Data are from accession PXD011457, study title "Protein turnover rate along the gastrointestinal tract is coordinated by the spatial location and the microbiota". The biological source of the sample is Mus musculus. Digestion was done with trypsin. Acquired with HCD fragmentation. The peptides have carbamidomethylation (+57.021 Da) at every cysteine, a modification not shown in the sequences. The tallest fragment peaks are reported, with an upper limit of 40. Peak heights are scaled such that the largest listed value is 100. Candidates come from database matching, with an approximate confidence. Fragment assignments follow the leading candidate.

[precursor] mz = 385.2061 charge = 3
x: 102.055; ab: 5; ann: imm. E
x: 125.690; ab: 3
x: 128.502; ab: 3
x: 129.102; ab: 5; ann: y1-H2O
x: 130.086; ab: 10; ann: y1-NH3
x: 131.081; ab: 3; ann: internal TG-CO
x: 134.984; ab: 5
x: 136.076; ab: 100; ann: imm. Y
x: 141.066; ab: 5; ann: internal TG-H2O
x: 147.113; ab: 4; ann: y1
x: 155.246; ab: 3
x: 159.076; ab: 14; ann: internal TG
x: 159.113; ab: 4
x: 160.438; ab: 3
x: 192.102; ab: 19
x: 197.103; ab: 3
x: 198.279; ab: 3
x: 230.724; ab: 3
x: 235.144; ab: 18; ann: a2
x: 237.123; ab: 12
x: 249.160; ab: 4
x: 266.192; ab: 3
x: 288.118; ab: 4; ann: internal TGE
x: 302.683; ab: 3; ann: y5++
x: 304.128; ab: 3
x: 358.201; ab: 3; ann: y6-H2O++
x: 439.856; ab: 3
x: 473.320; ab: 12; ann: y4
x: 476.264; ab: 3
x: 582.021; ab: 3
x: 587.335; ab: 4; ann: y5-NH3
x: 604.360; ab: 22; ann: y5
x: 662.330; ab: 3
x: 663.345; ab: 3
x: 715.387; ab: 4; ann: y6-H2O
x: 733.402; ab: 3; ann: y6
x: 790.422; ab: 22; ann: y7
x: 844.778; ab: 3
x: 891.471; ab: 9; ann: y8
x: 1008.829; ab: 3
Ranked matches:
1) VYTGEMGRLK (confidence 99%)
Elemental formula: C50H84N14O15S | Intensity explained: 74% | Bond coverage: 6 of 9 | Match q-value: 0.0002 | From protein: NADPH--cytochrome P450 reductase (Por, P37040) | Neutral mass: 1152.596 Da